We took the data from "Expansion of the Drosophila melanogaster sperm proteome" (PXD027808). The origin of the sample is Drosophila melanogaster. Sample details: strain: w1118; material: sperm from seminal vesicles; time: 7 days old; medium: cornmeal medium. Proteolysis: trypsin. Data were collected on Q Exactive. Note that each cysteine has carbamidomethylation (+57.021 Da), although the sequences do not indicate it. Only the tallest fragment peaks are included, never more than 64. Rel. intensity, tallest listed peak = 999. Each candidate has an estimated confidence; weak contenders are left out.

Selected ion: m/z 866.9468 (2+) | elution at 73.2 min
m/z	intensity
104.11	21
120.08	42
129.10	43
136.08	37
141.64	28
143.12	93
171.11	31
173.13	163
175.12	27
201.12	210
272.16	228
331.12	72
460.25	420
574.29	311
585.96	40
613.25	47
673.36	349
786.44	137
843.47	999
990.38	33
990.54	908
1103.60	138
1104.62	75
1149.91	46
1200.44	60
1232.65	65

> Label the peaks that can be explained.
imm(F)	120.08
a2+	143.12
b2+	171.11
internal-VT-CO	173.13
y1+	175.12
internal-VT	201.12
b3+	272.16
internal-TND	331.12
y4+	460.25
y5+	574.29
b6-NH3+	613.25
y6+	673.36
y7+	786.44
y8+	843.47
y9+	990.54
y10+	1103.60
y11+	1232.65

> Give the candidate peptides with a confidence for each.
AVTNDELFGIVNPSTR
Posterior probability: 99%

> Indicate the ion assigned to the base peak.
The ion y8+ accounts for m/z 843.47: the last 8 residues (GIVNPSTR), charge 1+.

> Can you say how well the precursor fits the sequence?
Referenced to the computed m/z of 866.9469, the error is -0.1 ppm.

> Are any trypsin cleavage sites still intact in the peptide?
No, none.